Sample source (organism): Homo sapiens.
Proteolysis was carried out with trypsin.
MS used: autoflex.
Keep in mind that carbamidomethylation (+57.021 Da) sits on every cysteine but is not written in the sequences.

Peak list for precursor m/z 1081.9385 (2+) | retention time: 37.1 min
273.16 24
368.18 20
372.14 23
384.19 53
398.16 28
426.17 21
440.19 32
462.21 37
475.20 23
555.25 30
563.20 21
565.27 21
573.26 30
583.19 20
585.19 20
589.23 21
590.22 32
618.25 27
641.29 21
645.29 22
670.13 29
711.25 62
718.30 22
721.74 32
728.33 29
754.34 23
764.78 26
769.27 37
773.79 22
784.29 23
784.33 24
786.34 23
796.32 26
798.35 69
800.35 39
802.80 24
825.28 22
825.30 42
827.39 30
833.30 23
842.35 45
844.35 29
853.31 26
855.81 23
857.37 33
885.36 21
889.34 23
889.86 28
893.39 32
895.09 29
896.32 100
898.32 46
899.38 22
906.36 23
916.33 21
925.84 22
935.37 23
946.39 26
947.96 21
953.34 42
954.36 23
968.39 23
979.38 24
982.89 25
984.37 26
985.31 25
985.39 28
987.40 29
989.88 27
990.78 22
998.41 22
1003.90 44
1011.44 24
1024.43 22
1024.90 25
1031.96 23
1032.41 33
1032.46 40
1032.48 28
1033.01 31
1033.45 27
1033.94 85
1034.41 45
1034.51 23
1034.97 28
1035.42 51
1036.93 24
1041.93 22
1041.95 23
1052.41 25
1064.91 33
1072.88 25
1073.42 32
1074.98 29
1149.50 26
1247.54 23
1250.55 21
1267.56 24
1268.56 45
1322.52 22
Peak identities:
  368.18 y3 +SVY
  754.34 y9
  1267.56 y15
  583.19 b5
  711.25 b6 +Q
  825.30 b8 +GG
  896.32 b9 +A
  953.34 b10 +G
  1322.52 b14
  565.27 y6-H2O
  1250.55 y15-NH3
  798.35 b9-H3PO4
  1032.41 b11-H2O
  1073.42 precursor-NH3++
Interpretation: FPS(ph)GNQGGAGPSQGSGGGTGGSVY
Posterior probability: 75%